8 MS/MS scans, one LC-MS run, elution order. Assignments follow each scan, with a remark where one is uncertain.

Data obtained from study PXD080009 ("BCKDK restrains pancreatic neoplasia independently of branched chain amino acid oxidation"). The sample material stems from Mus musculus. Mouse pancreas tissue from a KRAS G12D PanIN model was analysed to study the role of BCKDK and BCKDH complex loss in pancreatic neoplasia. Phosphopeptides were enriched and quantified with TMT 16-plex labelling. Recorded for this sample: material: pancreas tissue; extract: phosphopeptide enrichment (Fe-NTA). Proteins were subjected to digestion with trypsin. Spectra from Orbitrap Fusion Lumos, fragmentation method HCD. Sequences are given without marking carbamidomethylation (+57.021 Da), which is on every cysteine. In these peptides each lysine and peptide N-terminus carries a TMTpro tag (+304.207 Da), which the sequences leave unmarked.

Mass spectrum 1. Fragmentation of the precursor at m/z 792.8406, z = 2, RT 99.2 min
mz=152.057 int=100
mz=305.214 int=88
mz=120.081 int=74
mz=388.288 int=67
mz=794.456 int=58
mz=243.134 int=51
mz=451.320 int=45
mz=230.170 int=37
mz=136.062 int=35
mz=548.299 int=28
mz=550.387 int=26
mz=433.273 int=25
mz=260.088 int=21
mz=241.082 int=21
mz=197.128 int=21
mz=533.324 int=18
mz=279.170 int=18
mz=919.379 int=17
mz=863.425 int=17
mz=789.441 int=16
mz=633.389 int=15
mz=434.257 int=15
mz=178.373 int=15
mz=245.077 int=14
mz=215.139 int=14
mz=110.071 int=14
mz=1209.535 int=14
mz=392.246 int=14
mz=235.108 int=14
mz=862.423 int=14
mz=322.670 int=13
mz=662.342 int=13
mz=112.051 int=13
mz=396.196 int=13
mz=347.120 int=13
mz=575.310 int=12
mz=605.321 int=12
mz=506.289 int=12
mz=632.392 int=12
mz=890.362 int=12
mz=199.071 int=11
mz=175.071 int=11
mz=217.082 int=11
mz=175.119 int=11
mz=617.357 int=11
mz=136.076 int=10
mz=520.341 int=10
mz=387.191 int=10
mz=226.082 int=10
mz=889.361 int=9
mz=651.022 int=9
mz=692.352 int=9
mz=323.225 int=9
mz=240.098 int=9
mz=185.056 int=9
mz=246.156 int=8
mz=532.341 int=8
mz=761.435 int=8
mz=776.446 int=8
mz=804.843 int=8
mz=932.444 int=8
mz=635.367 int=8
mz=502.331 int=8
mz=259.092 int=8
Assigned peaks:
120.08 imm. F
279.17 y2
305.21 intact tag
392.25 b1
506.29 b2
575.31 b3-H3PO4
662.34 b4-H3PO4
862.42 b6-H3PO4
889.36 b5
What it could be:
* SNS[Phospho]SEASSGDFL (prob. 70%)
* SNSS[Phospho]EASSGDFL (prob. 20%)
Positional isomers that this scan does not fully resolve.

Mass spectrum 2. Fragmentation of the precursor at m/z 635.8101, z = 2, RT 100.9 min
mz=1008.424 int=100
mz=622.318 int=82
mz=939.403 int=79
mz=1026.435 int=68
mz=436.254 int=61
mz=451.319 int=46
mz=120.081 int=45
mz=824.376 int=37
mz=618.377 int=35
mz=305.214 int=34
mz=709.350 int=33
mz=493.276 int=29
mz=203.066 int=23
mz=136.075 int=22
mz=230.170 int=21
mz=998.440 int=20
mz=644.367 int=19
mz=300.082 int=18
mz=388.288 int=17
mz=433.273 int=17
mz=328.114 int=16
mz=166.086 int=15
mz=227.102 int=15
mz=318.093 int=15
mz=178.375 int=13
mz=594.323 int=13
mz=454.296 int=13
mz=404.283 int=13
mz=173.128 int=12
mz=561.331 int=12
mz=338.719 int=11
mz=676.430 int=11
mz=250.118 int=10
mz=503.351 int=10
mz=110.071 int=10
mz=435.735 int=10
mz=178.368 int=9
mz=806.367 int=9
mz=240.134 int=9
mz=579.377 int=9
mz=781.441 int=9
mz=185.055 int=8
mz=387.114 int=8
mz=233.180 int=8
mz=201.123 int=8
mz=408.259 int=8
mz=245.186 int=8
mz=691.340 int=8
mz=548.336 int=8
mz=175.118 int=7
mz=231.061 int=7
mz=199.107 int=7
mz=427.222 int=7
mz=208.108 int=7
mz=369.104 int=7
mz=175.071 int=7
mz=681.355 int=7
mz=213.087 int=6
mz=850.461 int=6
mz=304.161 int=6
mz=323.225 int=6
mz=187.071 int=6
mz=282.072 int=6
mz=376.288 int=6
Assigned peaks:
173.13 internal-SI-CO
175.07 internal-SD-CO
185.06 internal-SD-H2O
187.07 internal-GE
201.12 internal-SI
203.07 internal-SD
231.06 internal-DD
245.19 y2
300.08 internal-SDD-H2O
305.21 intact tag
318.09 internal-SDD
408.26 a1
436.25 b1
493.28 b2
594.32 a3
622.32 b3
681.36 a4
691.34 b4-H2O
709.35 b4
806.37 b5-H2O
824.38 b5
939.40 b6
998.44 a7
1008.42 b7-H2O
1026.44 b7
What it could be:
* MGESDDSIL (prob. 99%)
Chemical formula: C46[13C]7H88N10[15N]2O21S

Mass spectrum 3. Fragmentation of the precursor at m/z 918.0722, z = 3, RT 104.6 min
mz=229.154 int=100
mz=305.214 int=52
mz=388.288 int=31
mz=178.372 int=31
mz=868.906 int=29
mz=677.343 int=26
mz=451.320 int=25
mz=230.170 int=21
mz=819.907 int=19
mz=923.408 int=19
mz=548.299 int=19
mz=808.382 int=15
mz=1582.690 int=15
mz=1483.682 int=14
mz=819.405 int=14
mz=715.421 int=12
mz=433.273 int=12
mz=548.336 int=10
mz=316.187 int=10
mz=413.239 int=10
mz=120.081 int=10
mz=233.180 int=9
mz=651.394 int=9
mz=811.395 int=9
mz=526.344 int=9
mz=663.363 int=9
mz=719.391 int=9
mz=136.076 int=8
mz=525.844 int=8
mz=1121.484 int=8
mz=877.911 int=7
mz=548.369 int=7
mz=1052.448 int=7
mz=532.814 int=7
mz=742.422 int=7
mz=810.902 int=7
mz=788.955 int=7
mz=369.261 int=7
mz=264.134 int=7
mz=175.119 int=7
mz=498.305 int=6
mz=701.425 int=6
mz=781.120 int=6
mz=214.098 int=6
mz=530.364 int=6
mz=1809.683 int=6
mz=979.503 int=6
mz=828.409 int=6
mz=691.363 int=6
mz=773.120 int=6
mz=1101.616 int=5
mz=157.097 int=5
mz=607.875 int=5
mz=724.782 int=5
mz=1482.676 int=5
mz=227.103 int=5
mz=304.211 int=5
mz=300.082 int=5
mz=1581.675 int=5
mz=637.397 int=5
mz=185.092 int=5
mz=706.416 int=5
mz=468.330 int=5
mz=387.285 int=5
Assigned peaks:
229.15 y2
305.21 intact tag
316.19 y3
413.24 y4
433.27 b1
548.30 b2
663.36 internal-DDK
677.34 b3
808.38 b4
923.41 b5
1052.45 b6
1809.68 b13-H3PO4
What it could be:
* QDEMDES[Phospho]DDDLDDKPSPI (prob. 98%)
Chemical formula: C98[13C]14H177N22[15N]4O49PS

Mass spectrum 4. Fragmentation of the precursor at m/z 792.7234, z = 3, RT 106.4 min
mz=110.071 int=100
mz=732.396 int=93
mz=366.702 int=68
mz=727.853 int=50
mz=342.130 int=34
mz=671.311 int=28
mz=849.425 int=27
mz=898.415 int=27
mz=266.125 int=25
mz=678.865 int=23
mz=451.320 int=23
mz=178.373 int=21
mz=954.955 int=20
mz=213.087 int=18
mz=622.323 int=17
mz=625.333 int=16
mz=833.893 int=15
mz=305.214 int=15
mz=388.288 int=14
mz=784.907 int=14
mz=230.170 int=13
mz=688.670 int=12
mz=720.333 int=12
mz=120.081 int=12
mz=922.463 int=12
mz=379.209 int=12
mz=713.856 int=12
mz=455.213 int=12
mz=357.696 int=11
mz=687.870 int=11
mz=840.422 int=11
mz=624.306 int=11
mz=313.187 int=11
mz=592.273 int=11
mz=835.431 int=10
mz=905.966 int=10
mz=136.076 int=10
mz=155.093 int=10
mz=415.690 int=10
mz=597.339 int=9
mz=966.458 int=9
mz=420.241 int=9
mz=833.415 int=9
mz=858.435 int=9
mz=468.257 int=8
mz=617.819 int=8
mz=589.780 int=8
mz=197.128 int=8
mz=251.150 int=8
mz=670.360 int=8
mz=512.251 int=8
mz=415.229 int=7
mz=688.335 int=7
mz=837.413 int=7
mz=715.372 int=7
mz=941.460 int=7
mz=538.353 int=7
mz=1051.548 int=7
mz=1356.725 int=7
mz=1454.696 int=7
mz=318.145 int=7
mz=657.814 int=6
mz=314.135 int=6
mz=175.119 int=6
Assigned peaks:
110.07 imm. H
136.08 imm. Y
213.09 internal-PD
251.15 internal-LH
266.13 internal-HQ
305.21 intact tag
313.19 y3-H2O
318.15 internal-PGY
342.13 internal-PDE
366.70 b4-H3PO4^2
379.21 internal-LHQ
415.23 b5-H3PO4^2
415.69 b4^2
420.24 b1
455.21 b5-H2O^2
468.26 y4
512.25 internal-PPPGY
589.78 b8^2
592.27 internal-PDELH
622.32 b9-H3PO4^2
625.33 internal-PPPGYI
671.31 b9^2
678.87 b10-H3PO4^2
720.33 internal-PDELHQ
727.85 b10^2
732.40 b4-H3PO4
784.91 b12-H3PO4^2
833.89 b12^2
849.43 b13-H3PO4^2
898.42 b13^2
905.97 b14-H3PO4^2
922.46 y8
954.96 b14^2
1356.73 b10-H3PO4
1454.70 b10
What it could be:
* DRSS[Phospho]PPPGYIPDELHQIA (prob. 85%)
* DRS[Phospho]SPPPGYIPDELHQIA (prob. 10%)
Positional isomers that this scan does not fully resolve.
Chemical formula: C96[13C]7H160N25[15N]2O35P

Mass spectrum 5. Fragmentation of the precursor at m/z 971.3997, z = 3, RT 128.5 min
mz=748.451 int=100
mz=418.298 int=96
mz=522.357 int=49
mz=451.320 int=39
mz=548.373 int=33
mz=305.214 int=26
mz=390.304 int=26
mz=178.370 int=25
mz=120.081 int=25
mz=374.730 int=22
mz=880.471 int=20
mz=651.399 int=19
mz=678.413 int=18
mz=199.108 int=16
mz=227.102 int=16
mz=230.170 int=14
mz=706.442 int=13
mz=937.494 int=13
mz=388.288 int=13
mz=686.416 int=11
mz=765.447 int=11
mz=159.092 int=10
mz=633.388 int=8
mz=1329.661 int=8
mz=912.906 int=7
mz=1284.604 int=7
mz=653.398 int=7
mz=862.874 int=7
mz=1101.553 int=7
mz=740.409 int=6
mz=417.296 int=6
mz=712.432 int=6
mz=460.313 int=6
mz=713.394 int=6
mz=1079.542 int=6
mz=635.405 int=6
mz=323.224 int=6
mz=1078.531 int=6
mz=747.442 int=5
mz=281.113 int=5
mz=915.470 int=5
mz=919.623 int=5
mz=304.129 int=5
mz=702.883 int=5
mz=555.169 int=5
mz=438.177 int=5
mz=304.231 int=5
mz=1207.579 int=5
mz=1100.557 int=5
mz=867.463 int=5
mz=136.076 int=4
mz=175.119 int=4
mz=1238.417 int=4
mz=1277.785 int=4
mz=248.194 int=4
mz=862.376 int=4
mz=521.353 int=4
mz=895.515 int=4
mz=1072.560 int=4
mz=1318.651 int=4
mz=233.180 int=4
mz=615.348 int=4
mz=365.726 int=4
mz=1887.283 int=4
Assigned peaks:
120.08 imm. F
136.08 imm. Y
199.11 internal-PE-CO
227.10 internal-PE
305.21 intact tag
365.73 y4-H2O^2
374.73 y4^2
390.30 a1
418.30 b1
451.32 y1
522.36 y2
633.39 y3-H2O
651.40 y3
678.41 b3
747.44 b4-H2O
748.45 y4
765.45 b4
880.47 b5
895.52 y5
937.49 b6
1072.56 a7
1100.56 b7
1284.60 b9-H3PO4
What it could be:
* LPYSDGYS[Phospho]DAS[Phospho]DDS[Phospho]FPEAK (prob. 95%)
Chemical formula: C106[13C]14H179N22[15N]4O51P3

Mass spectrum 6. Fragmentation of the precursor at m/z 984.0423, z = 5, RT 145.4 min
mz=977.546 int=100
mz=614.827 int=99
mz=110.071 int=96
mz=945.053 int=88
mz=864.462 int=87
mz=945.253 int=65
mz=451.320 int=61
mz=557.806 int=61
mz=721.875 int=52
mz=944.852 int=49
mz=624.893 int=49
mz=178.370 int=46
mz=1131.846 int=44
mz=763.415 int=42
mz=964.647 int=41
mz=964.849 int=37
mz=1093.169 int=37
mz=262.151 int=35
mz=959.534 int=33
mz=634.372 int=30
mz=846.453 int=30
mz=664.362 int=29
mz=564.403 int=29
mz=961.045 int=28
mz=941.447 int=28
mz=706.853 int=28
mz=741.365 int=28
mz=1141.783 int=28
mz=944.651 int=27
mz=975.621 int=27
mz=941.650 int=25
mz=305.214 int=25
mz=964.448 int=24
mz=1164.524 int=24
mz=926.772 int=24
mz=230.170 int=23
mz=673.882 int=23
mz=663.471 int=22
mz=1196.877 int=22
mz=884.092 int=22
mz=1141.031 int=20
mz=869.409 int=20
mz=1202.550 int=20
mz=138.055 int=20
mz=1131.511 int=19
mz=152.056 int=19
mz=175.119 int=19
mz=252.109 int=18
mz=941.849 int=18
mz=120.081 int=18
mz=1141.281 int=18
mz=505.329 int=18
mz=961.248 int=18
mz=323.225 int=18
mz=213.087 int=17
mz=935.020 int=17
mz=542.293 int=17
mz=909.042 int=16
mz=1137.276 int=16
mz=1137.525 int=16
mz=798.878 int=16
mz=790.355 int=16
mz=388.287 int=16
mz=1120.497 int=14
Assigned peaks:
110.07 imm. H
175.12 y1
252.11 y4-NH3^2
262.15 y2
305.21 intact tag
505.33 b2
542.29 y6^2
557.81 b7^2
614.83 b8^2
634.37 b3
664.36 b9^2
706.85 y9^2
721.88 b10^2
741.37 y10-H3PO4^2
763.42 b4
790.36 y10^2
798.88 y11-H3PO4^2
846.45 b5-H2O
864.46 b5
959.53 b6-H2O
977.55 b6
What it could be:
* SLEETLHNVDLSS[Phospho]DDELPRDEEALEDS[Phospho]AEEKMEESR selected as M+1 (prob. 50%)
* SLEETLHNVDLS[Phospho]SDDELPRDEEALEDS[Phospho]AEEKMEESR selected as M+1 (prob. 35%)
Positional isomers that this scan does not fully resolve.

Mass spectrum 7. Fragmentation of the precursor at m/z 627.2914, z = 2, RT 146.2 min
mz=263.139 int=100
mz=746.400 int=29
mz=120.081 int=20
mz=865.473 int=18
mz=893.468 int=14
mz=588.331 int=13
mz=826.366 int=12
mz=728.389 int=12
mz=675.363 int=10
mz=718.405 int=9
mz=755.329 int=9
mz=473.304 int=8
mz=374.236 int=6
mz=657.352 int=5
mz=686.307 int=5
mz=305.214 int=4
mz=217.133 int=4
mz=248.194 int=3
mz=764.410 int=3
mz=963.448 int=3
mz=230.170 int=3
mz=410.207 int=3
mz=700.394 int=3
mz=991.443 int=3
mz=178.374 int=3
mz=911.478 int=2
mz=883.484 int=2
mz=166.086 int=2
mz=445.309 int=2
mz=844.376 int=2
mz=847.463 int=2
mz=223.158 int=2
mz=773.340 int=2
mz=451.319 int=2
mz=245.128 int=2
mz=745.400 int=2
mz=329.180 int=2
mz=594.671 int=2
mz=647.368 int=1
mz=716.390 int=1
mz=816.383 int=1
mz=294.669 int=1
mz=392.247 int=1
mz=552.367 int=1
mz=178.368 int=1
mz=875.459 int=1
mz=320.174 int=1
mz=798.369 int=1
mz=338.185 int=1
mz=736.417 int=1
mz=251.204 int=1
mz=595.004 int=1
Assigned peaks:
120.08 imm. F
166.09 y1
245.13 y2-H2O
263.14 y2
305.21 intact tag
410.21 y3
473.30 b2-H3PO4
588.33 b3-H3PO4
675.36 b4-H3PO4
686.31 b3
746.40 b5-H3PO4
755.33 b4-H2O
773.34 b4
816.38 a5
826.37 b5-H2O
844.38 b5
893.47 b6-H3PO4
963.45 a6
991.44 b6
What it could be:
* S[Phospho]VDSAFPF (prob. 99%)
Chemical formula: C49[13C]7H82N9[15N]2O19P

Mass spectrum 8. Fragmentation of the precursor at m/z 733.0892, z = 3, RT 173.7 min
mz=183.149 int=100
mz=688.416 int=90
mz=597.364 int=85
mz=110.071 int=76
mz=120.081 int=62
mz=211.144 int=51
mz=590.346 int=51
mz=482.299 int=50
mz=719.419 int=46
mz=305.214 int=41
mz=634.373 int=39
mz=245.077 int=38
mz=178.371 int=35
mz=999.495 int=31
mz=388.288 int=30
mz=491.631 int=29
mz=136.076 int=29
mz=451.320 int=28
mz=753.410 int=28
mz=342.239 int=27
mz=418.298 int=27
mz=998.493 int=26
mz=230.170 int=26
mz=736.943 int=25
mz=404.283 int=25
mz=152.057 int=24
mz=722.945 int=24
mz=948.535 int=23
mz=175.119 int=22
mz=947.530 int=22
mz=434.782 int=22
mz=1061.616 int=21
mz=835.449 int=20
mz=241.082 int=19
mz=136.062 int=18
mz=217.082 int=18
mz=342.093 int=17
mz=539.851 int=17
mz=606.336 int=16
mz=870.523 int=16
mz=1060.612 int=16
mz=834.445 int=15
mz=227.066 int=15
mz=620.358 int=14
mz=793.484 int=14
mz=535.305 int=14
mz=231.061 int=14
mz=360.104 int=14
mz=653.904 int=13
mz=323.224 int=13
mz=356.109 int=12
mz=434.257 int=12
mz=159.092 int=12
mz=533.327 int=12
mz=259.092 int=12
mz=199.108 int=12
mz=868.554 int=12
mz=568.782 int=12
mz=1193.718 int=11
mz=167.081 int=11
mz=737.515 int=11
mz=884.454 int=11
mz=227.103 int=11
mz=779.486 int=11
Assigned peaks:
305.21 intact tag
342.24 y3
434.78 b2^2
539.85 b4^2
597.36 b5^2
653.90 b6^2
688.42 b7-H3PO4^2
736.94 b8-H3PO4^2
737.52 b1
793.48 y8-H3PO4
868.55 b2
1193.72 b5
What it could be:
* KMPLDLS[Phospho]PLATPII (prob. 99%)
Chemical formula: C86[13C]14H172N17[15N]4O28PS